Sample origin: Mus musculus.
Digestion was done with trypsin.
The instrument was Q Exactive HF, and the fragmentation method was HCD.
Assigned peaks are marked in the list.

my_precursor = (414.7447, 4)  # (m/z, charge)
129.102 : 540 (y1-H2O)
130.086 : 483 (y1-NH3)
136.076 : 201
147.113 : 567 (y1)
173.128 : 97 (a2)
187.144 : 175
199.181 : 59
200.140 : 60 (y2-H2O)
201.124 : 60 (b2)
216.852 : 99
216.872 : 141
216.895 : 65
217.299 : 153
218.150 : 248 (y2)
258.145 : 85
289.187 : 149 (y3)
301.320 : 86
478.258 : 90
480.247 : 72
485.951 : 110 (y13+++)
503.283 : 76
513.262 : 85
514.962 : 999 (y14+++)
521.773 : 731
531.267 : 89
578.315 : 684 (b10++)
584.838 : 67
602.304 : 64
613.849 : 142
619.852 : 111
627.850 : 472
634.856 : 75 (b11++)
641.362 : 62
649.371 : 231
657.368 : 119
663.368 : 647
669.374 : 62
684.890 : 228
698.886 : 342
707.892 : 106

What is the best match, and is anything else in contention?
ISTQNRRALDLVAAK
ID confidence: 98%
Also possible: none